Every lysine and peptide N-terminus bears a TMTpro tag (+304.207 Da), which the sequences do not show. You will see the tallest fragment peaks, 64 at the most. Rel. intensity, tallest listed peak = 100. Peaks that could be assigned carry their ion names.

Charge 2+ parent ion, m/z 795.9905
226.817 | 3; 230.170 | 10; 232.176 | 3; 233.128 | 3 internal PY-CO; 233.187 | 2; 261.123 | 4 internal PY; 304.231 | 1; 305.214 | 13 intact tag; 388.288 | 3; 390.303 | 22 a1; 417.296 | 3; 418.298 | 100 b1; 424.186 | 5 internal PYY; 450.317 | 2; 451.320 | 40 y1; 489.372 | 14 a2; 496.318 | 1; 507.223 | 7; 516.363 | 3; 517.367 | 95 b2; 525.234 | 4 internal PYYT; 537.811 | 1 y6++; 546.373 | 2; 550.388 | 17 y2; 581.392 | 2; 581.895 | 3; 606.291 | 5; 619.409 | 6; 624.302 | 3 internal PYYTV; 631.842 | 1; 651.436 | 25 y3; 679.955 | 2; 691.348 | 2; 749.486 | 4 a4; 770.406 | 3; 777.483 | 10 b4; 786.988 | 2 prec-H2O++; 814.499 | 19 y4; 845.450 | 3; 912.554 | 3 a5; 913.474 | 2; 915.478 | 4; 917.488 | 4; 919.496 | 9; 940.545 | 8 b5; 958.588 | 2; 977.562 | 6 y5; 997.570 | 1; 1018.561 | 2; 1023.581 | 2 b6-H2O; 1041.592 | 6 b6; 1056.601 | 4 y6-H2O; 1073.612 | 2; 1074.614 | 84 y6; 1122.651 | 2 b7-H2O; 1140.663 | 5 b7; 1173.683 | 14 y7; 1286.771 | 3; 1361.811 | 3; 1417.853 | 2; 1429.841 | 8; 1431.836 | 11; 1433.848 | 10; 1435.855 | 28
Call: LVPYYTVK
Est. probability: 99%
Modifications: only the fixed ones; Formula: C65[13C]14H125N11[15N]4O18; Mass error: -0.9 ppm; Intensity explained: 76%; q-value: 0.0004; Precursor neutral mass: 1589.966 Da

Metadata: The peptides come from proteins digested with trypsin. Acquisition was done on Orbitrap Fusion Lumos.